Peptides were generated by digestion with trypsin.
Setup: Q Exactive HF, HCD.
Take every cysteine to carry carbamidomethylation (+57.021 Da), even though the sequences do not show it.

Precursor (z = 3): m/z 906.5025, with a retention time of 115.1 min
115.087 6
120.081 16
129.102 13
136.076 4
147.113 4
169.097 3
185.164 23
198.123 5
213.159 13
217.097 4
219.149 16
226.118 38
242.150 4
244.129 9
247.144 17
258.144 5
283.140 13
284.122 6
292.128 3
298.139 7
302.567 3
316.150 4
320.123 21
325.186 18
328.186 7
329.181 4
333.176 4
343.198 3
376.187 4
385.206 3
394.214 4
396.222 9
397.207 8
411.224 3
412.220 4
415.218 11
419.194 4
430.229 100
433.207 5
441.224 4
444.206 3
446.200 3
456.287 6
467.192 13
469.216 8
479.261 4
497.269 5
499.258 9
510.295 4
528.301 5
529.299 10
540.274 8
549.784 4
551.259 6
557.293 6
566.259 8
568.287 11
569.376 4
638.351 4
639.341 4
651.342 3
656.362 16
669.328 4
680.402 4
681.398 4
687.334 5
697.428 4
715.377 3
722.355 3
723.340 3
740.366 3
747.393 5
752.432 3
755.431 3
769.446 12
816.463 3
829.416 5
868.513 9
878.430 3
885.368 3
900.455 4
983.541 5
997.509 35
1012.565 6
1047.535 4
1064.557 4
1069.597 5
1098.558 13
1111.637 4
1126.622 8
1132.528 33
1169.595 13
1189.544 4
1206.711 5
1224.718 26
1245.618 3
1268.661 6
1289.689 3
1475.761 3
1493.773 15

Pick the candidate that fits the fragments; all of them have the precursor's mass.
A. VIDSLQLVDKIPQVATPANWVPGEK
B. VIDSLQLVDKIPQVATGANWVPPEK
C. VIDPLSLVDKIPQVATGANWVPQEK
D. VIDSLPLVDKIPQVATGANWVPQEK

Option A: VIDSLQLVDKIPQVATPANWVPGEK. Matched b and y fragment ions: 25 for A, 19 for B, 4 for C and 6 for D.

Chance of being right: 0.99
Peak identities:
129.102 → y(1)-H2O
147.113 → y(1)
169.097 → internal PA
185.164 → a(2)
198.123 → internal PQ-CO
213.159 → b(2)
226.118 → internal PQ
242.150 → internal LQ
244.129 → internal DK
258.144 → y(2)-H2O
283.140 → internal PAN
284.122 → internal PGE
316.150 → y(3)-NH3
325.186 → internal PQV
328.186 → b(3)
329.181 → internal SLQ
333.176 → y(3)
343.198 → internal VDK
396.222 → internal PQVA
397.207 → b(4)-H2O
412.220 → y(4)-H2O
415.218 → b(4)
430.229 → y(4)
444.206 → internal DSLQ
469.216 → internal PANW
497.269 → internal PQVAT
499.258 → y(9)^2
510.295 → b(5)-H2O
528.301 → b(5)
529.299 → y(5)
549.784 → y(10)^2
568.287 → internal PANWV
638.351 → b(6)-H2O
656.362 → b(6)
715.377 → y(6)
747.393 → y(14)^2
769.446 → b(7)
829.416 → y(7)
868.513 → b(8)
900.455 → y(8)
983.541 → b(9)
997.509 → y(9)
1098.558 → y(10)
1111.637 → b(10)
1169.595 → y(11)
1206.711 → b(11)-H2O
1224.718 → b(11)
1268.661 → y(12)
1475.761 → y(14)-H2O
1493.773 → y(14)